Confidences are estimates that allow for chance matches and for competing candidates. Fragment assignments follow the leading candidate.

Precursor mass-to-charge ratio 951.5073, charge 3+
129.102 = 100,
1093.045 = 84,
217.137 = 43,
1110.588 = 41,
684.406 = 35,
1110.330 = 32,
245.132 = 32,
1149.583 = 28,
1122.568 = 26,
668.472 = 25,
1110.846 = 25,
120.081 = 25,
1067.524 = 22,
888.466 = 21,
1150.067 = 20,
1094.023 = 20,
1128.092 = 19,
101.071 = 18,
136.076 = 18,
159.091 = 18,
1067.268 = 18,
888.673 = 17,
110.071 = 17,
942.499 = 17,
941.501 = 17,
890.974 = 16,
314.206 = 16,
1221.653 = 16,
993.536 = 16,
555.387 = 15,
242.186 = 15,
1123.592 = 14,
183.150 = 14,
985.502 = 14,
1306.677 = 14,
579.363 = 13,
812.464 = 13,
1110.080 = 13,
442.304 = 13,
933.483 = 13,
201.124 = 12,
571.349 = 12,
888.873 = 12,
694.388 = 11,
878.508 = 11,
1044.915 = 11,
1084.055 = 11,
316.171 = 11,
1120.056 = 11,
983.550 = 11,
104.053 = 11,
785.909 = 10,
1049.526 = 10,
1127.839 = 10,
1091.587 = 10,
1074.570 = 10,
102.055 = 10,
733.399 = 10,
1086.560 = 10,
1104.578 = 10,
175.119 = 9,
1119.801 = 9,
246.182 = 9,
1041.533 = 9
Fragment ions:
579.36,y4
694.39,y5
878.51,y7
993.54,y8
1122.57,y9
1221.65,y10
1093.05,y19 2+
1149.58,y20 2+
242.19,b2
442.30,b4
555.39,b5
668.47,b6
129.10,y1-H2O
1104.58,y9-H2O
314.21,int(SII)
102.06,imm. E
120.08,imm. F
136.08,imm. Y
Best candidate: LKSIIIPSVSFEDTTVEDAIDYLRK
Estimated confidence: 0.90
Competing matches: n/a
Mods: none | Mass error: -7.6 ppm | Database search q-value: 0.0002 | Source protein: Type II and III secretion system protein (Amuc_1098, B2UR39) | Organism: Akkermansia muciniphila | Observed mass: 2851.500 Da | Order taken from the database: L1-K2, S3-I4, P7-T15, A19-I20, Y22-K25

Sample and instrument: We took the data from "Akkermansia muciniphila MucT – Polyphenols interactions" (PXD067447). Source species: Akkermansia muciniphila ATCC BAA-835. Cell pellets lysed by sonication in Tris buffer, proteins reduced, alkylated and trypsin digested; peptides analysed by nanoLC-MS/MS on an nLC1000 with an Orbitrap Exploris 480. Experimental condition: strain: MucT (ATCC BAA-835); material: cells; medium: basal medium; treatment: vehicle control; time: 12 h. The proteins were cleaved with trypsin. Which instrument and fragmentation? Orbitrap Exploris 480 and HCD.